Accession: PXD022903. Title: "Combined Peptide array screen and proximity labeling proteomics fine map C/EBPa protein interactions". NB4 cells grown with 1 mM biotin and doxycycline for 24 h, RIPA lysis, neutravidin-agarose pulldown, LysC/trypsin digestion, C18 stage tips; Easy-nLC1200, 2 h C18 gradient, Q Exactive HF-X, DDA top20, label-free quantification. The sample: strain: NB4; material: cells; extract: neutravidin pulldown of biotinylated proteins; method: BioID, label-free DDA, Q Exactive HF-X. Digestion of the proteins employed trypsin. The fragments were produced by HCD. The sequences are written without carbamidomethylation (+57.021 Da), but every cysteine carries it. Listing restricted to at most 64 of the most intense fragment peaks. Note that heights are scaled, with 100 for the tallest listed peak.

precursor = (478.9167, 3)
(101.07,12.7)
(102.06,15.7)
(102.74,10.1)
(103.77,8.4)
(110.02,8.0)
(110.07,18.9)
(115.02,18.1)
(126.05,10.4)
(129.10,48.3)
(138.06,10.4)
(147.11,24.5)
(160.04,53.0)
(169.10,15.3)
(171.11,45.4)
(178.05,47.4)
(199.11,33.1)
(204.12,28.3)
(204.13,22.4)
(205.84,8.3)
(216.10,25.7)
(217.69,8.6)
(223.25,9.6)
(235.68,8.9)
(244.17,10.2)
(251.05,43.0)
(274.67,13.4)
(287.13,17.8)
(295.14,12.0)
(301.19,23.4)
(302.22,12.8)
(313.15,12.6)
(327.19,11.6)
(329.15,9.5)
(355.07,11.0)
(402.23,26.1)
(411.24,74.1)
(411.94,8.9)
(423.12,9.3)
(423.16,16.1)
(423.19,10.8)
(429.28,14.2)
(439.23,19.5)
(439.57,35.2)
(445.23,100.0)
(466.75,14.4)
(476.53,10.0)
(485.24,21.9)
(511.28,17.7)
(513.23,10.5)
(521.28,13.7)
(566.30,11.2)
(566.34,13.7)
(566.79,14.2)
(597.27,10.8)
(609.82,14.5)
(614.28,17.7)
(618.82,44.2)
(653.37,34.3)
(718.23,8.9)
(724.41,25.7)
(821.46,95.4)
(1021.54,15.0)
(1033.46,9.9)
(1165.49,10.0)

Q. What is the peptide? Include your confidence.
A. TPSQAEPASHKGPK [firm, 99%]

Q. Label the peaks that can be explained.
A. 101.07 is Imm-Q | 102.06 is Imm-E | 110.07 is Imm-H | 129.10 is y1-H2O | 147.11 is y1 | 169.10 is int PA | 171.11 is a2 | 199.11 is b2 | 216.10 is int SQ | 244.17 is y2 | 287.13 is int SQA | 295.14 is int PSQ-H2O | 301.19 is y3 | 313.15 is int PSQ | 327.19 is y6++ | 329.15 is int QAE | 402.23 is y8-H2O++ | 411.24 is y8++ | 429.28 is y4 | 445.23 is y13+++ | 466.75 is y9-H2O++ | 485.24 is b5 | 511.28 is y10++ | 513.23 is int PSQAE | 521.28 is int PASHK | 566.30 is y11-H2O++ | 566.34 is y5 | 566.79 is y11-NH3++ | 609.82 is y12-H2O++ | 614.28 is b6 | 618.82 is y12++ | 653.37 is y6 | 724.41 is y7 | 821.46 is y8 | 1021.54 is y10